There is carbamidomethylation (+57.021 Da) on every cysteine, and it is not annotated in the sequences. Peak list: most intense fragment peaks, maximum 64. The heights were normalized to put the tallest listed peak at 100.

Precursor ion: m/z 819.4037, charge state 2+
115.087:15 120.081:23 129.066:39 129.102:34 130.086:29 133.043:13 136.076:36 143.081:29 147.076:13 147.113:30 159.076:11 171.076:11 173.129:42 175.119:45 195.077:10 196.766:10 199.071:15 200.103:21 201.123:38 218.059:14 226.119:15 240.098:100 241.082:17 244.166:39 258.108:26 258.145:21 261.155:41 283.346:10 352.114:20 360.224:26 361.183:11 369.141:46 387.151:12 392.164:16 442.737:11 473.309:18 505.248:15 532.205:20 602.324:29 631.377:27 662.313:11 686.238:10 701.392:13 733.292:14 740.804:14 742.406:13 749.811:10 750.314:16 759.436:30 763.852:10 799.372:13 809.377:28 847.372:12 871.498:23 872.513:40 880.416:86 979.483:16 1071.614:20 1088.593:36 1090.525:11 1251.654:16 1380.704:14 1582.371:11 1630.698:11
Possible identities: {"EQEYSEIQSALVNK": "99%"}
Molecular formula: C70H112N18O27
Calculated monoisotopic mass: 1636.7944 Da
Intensity explained: 41%
Bonds covered: 10 of 13
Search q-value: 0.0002
Protein's organism: Dicentrarchus labrax
Observed mass: 1636.793 Da
Stretches of unproven order: E1-Q2, S5-E6, S9-A10
Annotated peaks:
- 129.102: y1-H2O
- 130.086: y1-NH3
- 136.076: immonium Y
- 147.113: y1
- 240.098: b2-H2O
- 241.082: b2-NH3
- 258.108: b2
- 261.155: y2
- 360.224: y3
- 369.141: b3-H2O
- 387.151: b3
- 473.309: y4
- 532.205: b4-H2O
- 631.377: y6
- 742.406: y7-NH3
- 759.436: y7
- 872.513: y8
- 1088.593: y10
- 1251.654: y11
- 1380.704: y12

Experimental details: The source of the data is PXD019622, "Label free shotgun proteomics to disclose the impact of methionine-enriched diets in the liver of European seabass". Organism(s): Dicentrarchus labrax. Sample details: material: liver; time: 85 days of feeding. The digest was prepared with trypsin. The mass spectrometer used for acquisition was Q Exactive.